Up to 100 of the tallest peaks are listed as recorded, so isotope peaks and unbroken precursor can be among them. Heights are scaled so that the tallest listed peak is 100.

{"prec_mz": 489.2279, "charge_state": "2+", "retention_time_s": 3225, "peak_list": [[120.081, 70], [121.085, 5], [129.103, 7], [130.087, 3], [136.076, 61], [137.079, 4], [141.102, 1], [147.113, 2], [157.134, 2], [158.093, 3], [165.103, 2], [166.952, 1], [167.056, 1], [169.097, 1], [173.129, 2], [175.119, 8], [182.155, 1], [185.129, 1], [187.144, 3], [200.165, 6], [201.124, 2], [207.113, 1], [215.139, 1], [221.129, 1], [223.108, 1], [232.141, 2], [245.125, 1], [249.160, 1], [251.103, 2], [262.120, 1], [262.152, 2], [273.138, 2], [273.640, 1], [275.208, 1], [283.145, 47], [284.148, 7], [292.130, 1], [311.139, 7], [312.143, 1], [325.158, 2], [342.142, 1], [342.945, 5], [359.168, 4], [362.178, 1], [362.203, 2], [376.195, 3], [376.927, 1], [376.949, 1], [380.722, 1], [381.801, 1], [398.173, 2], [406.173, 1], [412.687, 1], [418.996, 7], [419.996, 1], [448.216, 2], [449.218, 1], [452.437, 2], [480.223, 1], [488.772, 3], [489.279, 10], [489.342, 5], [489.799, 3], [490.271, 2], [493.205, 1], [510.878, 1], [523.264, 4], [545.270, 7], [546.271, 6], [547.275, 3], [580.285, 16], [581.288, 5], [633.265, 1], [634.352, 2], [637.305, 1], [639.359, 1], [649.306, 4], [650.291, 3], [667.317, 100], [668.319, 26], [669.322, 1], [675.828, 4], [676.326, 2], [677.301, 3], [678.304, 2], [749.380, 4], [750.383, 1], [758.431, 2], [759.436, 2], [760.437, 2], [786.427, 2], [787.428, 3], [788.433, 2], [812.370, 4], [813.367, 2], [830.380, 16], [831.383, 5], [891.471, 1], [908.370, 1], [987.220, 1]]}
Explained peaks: 175.119 [y1]; 262.152 [y2]; 376.195 [y3]; 523.264 [y4]; 580.285 [y5]; 667.317 [y6]; 830.380 [y7]; 311.139 [b2]; 398.173 [b3]; 158.093 [y1-NH3]; 245.125 [y2-NH3]; 359.168 [y3-NH3]; 649.306 [y6-H2O]; 650.291 [y6-NH3]; 325.158 [y6-H2O²⁺]; 812.370 [y7-H2O]; 283.145 [a2]; 480.223 [precursor-H2O²⁺]; 223.108 [internal YS-CO]; 251.103 [internal YS]; 262.120 [internal FN]; 292.130 [internal SGF]; 406.173 [internal SGFN]; 120.081 [F immonium]; 136.076 [Y immonium]; 121.085 [F immonium M+1]; 137.079 [Y immonium M+1]; 284.148 [a2 M+1]; 312.143 [b2 M+1]; 581.288 [y5 M+1]; 668.319 [y6 M+1]; 669.322 [y6 M+2]; 813.367 [y7-H2O M+1]; 831.383 [y7 M+1]
Likeliest peptide: FYSGFNSR [very strong]
Mods: none | Molecular formula: C45H60N12O13 | Calculated monoisotopic mass: 976.4403 Da | Intensity explained: 73% | Bond coverage: 7 of 7

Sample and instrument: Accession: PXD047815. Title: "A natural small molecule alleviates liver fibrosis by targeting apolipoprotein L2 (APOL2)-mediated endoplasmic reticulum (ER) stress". Species sampled: Homo sapiens. Recorded for this sample: strain: LX-2; material: cell lysate; treatment: TGF-β1. Protease: trypsin. Acquisition: HCD on Q Exactive.